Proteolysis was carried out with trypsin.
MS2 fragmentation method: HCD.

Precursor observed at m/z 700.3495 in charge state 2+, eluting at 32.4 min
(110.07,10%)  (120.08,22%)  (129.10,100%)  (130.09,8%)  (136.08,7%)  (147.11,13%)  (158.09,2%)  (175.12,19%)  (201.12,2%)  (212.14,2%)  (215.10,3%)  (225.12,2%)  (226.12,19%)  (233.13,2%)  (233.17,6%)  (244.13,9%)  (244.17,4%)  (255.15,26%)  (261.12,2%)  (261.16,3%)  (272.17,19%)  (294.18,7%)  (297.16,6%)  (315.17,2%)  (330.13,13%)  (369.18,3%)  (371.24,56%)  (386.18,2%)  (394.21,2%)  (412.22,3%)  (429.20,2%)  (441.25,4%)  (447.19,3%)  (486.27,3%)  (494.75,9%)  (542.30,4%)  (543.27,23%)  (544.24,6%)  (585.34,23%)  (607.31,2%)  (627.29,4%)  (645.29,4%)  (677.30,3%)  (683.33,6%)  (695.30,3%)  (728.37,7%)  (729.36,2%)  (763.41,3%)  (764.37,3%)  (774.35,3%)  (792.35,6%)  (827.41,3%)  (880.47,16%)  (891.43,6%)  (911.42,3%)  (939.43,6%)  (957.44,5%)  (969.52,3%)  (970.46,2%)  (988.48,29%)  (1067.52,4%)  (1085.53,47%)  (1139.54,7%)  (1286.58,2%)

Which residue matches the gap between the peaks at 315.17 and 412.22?
Measured gap 97.05 versus residue mass 97.05: a match to proline (P).

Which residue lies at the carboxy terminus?
K, that is, lysine.

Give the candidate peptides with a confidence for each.
ADKPPYGETFFK (confident, 99%)

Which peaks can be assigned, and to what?
y1 = 147.11, y2 = 294.18, y3 = 441.25, y4 = 542.30, y6 = 728.37, y7 = 891.43, y8 = 988.48, y8^2 = 494.75, y9 = 1085.53, y9^2 = 543.27, b3 = 315.17, b4 = 412.22, b7 = 729.36, y1-18 = 129.10, y1-17 = 130.09, y8-18 = 970.46, y9-18 = 1067.52, b3-18 = 297.16, b4-18 = 394.21, int. PYGE = 447.19, int. PPYGE = 544.24, int. PPYGET = 645.29, int. PYGETF = 695.30, F immonium = 120.08, Y immonium = 136.08

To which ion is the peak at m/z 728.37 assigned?
The m/z 728.37 peak is y6, meaning the last 6 residues (GETFFK), charge 1+.

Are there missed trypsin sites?
Missed sites: 0.

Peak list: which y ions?
y1, y2, y3, y4, y6, y7, y8 and y9.